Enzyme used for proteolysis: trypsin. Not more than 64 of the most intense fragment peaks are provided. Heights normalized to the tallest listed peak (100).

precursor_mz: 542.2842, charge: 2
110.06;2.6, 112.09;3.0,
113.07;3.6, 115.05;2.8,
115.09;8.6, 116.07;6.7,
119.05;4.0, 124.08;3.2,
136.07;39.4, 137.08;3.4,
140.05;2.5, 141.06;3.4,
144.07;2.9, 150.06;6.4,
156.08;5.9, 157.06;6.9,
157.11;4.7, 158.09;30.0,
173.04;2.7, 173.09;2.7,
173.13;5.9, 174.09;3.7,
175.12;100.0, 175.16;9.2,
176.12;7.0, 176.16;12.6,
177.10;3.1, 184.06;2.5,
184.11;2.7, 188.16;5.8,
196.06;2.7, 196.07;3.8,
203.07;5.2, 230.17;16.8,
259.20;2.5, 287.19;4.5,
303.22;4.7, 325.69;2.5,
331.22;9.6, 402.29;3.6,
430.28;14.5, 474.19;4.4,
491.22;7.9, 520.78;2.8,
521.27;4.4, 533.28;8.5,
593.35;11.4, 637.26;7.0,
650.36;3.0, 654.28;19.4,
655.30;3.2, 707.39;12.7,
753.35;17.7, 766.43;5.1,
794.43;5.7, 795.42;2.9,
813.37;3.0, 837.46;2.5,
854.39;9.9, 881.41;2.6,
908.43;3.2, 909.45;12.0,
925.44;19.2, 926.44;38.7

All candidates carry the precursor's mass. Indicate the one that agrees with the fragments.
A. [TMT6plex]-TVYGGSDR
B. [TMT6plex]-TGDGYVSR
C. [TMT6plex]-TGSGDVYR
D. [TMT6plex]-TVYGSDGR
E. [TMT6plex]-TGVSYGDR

Best fit: A

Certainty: firm, 99%
Fragment annotation:
ion	m/z
y1	175.12
y5	491.22
y6	654.28
y7	753.35
b1	331.22
b2	430.28
b3	593.35
b4	650.36
b5	707.39
b6	794.43
b7	909.45
y1-18	157.11
y1-17	158.09
y5-17	474.19
y6-17	637.26
a1	303.22
a2	402.29
a6	766.43
prec-18^2+	533.28
GG internal	115.05
SD internal	203.07
imm R-17	112.09
imm Y	136.07
tag ion	230.17